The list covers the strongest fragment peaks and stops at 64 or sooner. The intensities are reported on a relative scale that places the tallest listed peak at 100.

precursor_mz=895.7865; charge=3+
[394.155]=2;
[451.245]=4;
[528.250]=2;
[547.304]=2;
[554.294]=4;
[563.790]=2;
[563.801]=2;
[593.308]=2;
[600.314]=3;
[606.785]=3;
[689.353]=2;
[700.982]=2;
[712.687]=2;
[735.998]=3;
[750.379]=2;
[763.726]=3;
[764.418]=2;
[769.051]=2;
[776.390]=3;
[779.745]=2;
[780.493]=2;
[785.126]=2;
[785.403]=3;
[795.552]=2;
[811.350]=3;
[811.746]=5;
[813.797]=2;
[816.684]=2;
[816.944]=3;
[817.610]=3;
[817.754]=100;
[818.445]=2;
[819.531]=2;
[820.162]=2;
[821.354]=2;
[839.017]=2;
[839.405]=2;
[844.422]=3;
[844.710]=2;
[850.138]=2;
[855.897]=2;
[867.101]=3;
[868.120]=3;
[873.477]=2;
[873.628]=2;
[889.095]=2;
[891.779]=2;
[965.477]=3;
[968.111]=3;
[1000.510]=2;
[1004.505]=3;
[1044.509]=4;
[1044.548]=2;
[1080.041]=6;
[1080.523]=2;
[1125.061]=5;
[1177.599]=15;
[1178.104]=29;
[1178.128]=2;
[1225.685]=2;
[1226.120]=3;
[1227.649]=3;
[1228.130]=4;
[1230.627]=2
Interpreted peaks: 776.390 [b7], 1177.599 [y22(2+)], 1178.104 [y22(2+) iso1], 1226.120 [y23(2+)]
Proposed peptide: SFPVTMLPGDGVGPELMHAVKEVFK (0.55); alternatively something unlisted (0.45)
Precursor neutral mass: 2684.338 Da

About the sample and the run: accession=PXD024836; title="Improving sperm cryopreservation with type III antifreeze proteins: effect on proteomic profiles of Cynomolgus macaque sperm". Sample conditions: organism: Macaca fascicularis; material: sperm. The digest was prepared with trypsin. Instrument | timsTOF Pro.